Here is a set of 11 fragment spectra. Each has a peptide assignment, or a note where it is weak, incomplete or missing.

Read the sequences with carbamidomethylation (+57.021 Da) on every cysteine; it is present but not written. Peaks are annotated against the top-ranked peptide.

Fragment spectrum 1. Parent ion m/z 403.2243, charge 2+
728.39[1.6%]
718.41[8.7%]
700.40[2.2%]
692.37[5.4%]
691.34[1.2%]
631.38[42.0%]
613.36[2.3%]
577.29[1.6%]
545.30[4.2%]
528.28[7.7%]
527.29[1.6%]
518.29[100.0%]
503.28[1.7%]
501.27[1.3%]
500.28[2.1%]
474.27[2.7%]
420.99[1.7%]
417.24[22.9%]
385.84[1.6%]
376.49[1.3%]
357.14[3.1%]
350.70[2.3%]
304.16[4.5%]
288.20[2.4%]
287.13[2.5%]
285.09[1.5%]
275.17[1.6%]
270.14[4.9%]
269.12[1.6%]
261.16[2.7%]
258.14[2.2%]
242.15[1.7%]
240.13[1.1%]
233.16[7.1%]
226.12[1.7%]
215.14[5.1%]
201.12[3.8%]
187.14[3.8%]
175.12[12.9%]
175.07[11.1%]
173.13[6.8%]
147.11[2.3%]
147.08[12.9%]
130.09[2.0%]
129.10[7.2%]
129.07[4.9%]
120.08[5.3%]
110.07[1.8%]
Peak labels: 175.12 (y1 +R); 304.16 (y2 +E); 417.24 (y3 +L); 518.29 (y4 +T); 631.38 (y5 +I); 718.41 (y6 +S); 175.07 (b2 +SS); 287.13 (y2-NH3); 500.28 (y4-H2O); 501.27 (y4-NH3); 613.36 (y5-H2O); 700.40 (y6-H2O); 350.70 (y6-H2O 2+); 270.14 (b3-H2O); 147.08 (a2); 173.13 (internal SI-CO); 187.14 (internal IT-CO); 201.12 (internal SI); 215.14 (internal IT)
Rank 1: SSITLER (prob. 95%)
Calculated mass: 804.4341 Da | Precursor error: -0.1 ppm | Bond coverage: 6 of 6 | Measured neutral mass: 804.434 Da | Order not fixed by the main ion series: none

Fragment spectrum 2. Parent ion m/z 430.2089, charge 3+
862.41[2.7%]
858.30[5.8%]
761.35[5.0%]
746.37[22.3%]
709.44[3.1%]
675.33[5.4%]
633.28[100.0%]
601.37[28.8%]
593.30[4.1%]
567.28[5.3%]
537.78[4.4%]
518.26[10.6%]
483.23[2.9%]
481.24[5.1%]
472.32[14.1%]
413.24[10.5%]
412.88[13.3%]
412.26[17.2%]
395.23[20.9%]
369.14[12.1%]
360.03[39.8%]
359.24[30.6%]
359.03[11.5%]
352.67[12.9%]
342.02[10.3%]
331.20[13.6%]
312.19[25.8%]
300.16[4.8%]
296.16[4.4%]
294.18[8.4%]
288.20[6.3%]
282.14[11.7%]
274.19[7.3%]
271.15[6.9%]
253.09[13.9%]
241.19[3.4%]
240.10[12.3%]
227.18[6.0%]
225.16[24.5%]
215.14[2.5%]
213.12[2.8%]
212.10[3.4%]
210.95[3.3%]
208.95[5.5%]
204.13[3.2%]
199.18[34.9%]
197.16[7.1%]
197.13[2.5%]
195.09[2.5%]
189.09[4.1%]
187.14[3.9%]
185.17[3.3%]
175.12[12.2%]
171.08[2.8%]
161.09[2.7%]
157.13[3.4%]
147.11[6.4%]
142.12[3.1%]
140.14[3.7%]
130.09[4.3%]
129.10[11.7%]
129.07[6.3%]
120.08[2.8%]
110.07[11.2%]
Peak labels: -
Rank 1: unassigned
Measured neutral mass: 1287.605 Da

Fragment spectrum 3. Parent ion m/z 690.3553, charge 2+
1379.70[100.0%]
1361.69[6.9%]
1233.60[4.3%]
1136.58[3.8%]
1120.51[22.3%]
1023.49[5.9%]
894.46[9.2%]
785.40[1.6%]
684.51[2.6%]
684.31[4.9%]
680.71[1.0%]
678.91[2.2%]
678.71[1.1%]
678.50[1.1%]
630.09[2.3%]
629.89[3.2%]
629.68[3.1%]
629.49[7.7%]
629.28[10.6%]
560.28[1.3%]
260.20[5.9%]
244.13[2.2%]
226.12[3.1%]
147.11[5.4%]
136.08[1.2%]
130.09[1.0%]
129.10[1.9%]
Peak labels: -
Rank 1: unassigned
Measured neutral mass: 1378.696 Da

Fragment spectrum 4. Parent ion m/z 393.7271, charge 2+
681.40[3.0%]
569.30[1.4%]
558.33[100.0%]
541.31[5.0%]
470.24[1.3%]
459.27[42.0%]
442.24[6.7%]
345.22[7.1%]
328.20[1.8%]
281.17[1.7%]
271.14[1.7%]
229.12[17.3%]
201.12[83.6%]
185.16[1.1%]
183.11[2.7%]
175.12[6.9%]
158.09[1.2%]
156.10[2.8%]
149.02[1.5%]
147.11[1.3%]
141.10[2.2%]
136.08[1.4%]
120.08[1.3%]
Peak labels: 175.12 (y1 +R); 345.22 (y3 +GL); 459.27 (y4 +N); 558.33 (y5 +V); 229.12 (b2 +DI); 158.09 (y1-NH3); 328.20 (y3-NH3); 442.24 (y4-NH3); 541.31 (y5-NH3); 201.12 (a2); 271.14 (internal VNG)
Rank 1: DIVNGLR (prob. 70%)
Measured neutral mass: 785.440 Da

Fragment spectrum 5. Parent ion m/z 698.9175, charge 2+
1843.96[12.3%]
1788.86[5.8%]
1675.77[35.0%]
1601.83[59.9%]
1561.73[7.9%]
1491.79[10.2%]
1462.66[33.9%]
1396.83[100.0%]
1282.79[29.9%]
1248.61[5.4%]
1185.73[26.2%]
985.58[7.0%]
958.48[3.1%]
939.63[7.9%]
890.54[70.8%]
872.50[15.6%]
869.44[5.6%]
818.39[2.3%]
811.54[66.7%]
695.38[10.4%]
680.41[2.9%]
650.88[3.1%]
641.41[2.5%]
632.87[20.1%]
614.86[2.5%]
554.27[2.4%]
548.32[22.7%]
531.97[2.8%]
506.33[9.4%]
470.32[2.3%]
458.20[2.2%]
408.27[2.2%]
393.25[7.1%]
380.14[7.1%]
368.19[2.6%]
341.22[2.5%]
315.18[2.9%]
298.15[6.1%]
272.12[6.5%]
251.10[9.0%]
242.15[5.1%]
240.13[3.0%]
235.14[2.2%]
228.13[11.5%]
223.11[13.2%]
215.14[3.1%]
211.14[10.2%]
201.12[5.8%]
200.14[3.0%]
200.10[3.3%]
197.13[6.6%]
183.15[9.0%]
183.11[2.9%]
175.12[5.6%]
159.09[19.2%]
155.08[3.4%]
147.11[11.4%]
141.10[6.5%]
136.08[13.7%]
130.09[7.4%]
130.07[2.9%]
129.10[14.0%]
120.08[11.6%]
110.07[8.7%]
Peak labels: -
Rank 1: not identified
Measured neutral mass: 1395.820 Da

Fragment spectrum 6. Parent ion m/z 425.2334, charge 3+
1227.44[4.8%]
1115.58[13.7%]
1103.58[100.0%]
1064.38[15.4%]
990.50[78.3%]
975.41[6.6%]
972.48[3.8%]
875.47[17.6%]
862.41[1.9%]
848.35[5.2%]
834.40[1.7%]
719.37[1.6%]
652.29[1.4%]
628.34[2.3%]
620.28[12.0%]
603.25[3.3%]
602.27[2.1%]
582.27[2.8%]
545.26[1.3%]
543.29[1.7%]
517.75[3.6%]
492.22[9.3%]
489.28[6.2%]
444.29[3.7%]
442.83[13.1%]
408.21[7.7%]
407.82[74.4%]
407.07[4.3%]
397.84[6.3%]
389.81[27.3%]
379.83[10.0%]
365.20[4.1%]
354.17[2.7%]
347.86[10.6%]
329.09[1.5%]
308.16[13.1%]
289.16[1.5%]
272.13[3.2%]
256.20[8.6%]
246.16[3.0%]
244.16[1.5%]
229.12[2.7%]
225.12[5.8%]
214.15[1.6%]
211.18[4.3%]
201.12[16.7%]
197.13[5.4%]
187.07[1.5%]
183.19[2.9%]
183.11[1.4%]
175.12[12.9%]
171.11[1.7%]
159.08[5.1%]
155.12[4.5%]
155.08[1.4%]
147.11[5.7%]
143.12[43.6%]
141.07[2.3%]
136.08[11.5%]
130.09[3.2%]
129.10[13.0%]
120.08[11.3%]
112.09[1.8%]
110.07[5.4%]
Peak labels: -
Rank 1: no reliable match
Measured neutral mass: 1272.678 Da

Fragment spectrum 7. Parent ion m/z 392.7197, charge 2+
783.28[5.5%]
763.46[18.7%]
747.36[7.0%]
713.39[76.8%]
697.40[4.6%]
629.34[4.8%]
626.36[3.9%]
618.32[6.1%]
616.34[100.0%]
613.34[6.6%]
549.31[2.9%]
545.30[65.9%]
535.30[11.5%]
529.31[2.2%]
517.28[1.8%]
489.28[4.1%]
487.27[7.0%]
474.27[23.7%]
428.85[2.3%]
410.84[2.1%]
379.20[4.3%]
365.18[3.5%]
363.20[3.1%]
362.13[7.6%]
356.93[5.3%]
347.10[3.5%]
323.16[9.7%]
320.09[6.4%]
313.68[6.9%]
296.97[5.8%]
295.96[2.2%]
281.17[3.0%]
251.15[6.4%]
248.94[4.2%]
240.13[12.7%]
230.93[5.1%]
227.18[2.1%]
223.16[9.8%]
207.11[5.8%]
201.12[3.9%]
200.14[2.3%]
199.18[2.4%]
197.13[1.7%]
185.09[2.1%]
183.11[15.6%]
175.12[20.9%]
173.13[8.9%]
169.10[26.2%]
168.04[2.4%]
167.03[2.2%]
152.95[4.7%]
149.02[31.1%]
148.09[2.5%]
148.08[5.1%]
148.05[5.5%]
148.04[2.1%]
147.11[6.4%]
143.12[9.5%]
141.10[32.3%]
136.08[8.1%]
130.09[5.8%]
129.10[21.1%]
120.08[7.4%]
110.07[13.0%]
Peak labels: 175.12 (y1 +R); 474.27 (y4 +GLE); 545.30 (y5 +A); 616.34 (y6 +A); 713.39 (y7 +P); 169.10 (b2 +AP); 240.13 (b3 +A); 141.10 (a2)
Rank 1: APAAGLER (prob. 80%)
Measured neutral mass: 783.425 Da

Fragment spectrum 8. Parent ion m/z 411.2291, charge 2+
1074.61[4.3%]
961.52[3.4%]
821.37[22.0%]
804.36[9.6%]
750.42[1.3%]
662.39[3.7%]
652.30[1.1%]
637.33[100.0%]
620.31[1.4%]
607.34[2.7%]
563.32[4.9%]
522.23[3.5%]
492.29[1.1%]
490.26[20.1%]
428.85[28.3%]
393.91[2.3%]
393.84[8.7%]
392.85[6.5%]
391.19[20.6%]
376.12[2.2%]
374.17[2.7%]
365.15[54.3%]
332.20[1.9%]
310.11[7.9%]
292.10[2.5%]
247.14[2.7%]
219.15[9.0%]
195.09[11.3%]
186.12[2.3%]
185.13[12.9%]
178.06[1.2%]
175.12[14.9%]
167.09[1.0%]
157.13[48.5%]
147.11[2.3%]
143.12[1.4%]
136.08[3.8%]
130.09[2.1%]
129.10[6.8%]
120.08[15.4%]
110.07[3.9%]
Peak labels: 175.12 (y1 +R); 391.19 (y3 +TD); 490.26 (y4 +V); 637.33 (y5 +F); 750.42 (y6 +I); 185.13 (b2 +AI); 332.20 (b3 +F); 374.17 (y3-NH3); 620.31 (y5-NH3); 157.13 (a2); 219.15 (internal FV-CO); 247.14 (internal FV); 120.08 (imm(F))
Rank 1: AIFVTDR (prob. 90%)
Calculated mass: 820.4443 Da | Precursor error: -0.8 ppm | Bond coverage: 5 of 6 | Measured neutral mass: 820.444 Da | Order not fixed by the main ion series: T5-D6

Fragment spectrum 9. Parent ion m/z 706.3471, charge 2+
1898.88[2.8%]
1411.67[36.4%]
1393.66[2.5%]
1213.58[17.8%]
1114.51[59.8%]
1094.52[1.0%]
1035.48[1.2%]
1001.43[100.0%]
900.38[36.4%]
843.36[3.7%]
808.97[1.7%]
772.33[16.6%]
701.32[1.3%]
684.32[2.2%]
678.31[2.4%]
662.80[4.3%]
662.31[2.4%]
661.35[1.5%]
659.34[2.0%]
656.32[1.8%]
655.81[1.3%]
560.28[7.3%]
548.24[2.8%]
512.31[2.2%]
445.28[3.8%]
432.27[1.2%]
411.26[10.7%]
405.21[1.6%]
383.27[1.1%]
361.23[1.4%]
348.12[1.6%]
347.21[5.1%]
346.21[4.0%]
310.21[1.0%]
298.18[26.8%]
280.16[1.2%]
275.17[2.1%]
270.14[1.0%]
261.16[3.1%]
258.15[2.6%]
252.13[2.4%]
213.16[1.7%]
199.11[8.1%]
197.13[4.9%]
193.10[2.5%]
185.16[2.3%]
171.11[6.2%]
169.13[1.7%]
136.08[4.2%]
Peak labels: -
Rank 1: unassigned
Measured neutral mass: 1410.680 Da

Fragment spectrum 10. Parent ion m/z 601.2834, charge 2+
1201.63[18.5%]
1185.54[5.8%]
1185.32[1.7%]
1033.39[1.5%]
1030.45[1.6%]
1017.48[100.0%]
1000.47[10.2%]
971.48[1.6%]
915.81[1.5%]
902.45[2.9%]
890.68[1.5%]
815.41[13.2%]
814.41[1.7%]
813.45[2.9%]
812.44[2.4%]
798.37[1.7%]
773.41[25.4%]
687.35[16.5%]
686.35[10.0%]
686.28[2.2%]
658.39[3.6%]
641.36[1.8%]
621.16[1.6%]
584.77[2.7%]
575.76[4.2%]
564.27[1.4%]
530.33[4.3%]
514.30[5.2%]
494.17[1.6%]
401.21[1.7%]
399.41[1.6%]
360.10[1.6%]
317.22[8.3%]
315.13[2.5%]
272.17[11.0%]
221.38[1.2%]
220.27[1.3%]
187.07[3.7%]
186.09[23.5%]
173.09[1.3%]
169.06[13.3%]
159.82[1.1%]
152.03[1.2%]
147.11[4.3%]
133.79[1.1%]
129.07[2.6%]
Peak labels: -
Rank 1: no confident match
Measured neutral mass: 1200.552 Da

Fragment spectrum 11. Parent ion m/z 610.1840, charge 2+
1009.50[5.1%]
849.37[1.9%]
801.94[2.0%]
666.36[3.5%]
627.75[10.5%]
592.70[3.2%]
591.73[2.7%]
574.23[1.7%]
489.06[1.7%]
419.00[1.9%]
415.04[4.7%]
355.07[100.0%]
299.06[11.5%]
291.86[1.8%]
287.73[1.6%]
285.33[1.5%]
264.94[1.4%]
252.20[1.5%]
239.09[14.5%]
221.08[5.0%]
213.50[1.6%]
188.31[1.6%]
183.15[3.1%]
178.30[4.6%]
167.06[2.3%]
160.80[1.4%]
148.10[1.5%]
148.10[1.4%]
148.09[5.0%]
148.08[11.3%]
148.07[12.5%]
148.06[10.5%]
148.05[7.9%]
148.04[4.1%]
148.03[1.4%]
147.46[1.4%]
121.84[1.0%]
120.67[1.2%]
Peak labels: -
Rank 1: unassigned
Measured neutral mass: 1218.353 Da

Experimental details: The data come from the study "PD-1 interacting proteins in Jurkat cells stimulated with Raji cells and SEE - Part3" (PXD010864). Taxon: Homo sapiens. Affinity purification-mass spectrometry of Twin-Strep-tagged PD-1 expressed in Jurkat T cells to define the PD-1 interactome after contact with Raji B cells, with or without PD-L1 and the superantigen SEE. Cells were lysed before or 2 and 5 min after contact, with untagged PD-1 Jurkat cells as specificity controls, in three biological replicates. The runs here are peak lists from data-dependent runs used for spectral library building. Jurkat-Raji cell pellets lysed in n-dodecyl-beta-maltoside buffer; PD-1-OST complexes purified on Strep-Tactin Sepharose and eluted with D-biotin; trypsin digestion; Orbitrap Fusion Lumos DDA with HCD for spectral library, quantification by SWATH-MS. enzyme=trypsin. The measurements were made on Orbitrap Fusion Lumos. Fragments with a clear isotope pattern were recalculated as singly charged ions.